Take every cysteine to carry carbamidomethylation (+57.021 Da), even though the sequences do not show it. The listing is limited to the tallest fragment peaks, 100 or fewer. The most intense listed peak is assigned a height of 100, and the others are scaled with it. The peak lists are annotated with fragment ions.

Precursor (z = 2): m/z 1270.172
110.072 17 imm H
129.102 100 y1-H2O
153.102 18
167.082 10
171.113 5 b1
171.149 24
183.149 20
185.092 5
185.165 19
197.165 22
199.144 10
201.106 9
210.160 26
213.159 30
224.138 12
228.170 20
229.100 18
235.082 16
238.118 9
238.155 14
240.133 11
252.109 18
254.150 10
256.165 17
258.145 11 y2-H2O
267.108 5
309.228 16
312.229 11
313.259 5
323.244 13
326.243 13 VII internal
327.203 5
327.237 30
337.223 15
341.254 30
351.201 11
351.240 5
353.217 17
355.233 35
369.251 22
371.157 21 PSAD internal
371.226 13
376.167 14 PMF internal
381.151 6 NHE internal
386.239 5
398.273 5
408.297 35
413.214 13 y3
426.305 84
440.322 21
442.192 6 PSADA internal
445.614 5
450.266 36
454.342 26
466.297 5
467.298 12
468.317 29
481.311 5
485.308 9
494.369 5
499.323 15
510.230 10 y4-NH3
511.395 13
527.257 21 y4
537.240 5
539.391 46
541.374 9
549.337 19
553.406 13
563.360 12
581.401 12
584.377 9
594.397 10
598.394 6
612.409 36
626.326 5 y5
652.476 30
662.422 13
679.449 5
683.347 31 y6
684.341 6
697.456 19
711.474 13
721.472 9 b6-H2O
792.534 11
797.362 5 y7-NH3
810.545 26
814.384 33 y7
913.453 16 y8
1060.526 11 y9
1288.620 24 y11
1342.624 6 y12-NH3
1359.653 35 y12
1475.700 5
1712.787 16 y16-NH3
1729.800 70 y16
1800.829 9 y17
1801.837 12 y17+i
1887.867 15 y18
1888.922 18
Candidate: [+42.0106]-KRVIISAPSADAPMFVMGVNHEK - very likely, 90%
Monoisotopic mass: 2538.3087 Da; Intensity explained: 31%; Protein match: Glyceraldehyde-3-phosphate dehydrogenase (GAPDH, P04406); Protein positions: 117-139; Precursor neutral mass: 2538.329 Da; Residues the ladder does not order: R2-I5, P8-D11, P13-M14, H21-K23

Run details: The sample was obtained from Homo sapiens. For these spectra the fragmentation method was HCD.